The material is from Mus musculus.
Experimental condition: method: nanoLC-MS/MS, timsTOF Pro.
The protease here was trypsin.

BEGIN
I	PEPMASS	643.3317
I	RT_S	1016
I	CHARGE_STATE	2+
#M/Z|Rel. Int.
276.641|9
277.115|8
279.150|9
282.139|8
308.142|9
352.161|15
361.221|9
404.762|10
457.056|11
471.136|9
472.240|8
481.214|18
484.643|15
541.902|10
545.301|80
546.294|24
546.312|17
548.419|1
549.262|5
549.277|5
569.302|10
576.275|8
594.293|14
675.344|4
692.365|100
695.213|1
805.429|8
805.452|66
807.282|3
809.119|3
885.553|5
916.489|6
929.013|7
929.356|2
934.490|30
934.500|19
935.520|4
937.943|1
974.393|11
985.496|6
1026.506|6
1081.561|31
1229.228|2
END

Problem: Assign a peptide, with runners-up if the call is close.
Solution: GFFELFPSVSR [99%]

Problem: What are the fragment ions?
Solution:
y(3)+ 361.221
y(5)+ 545.301
y(6)+ 692.365
y(7)+ 805.452
y(8)+ 934.500
y(9)+ 1081.561
b(3)+ 352.161
b(4)+ 481.214
b(5)+ 594.293
y(6)-NH3+ 675.344
y(8)-H2O+ 916.489
b(5)-H2O+ 576.275
FE internal 277.115

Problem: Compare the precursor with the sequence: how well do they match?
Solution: The calculated value is m/z 643.3324, and the resulting error is -1.1 ppm.